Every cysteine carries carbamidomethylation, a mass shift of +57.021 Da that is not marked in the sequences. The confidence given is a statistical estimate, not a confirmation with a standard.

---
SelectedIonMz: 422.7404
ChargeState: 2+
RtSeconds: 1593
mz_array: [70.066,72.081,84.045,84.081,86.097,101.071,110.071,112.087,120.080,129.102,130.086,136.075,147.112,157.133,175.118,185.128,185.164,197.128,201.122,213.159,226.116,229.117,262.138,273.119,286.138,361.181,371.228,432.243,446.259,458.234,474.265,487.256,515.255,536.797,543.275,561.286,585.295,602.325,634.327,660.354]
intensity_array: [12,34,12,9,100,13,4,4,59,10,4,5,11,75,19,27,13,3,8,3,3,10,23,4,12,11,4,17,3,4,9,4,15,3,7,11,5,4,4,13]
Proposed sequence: ALVEGIDK, probability 99%
Precursor error: -4.7 ppm
Matched intensity: 67%
Bond coverage: 5 of 7
Observed mass: 843.466 Da
Identified fragments:
147.112	y1
262.138	y2
432.243	y4
561.286	y5
660.354	y6
185.128	b2
129.102	y1-H2O
130.086	y1-NH3
543.275	y5-H2O
157.133	a2
185.164	internal LV-CO
201.122	internal VE-CO
213.159	internal LV
229.117	internal VE
286.138	internal VEG
72.081	immonium V
84.045	immonium E-H2O
84.081	immonium K-NH3
86.097	immonium L/I
Probably co-isolated: RATEGFQIADR, 3+, precursor 421.88. Ions: y1 175.118, y3 361.181, b4 458.234, y4 474.265, b5 515.255, y5 602.325

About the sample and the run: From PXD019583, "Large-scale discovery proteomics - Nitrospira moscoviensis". Sample origin: Nitrospira moscoviensis. Proteins were digested with trypsin. The instrument used was Q Exactive.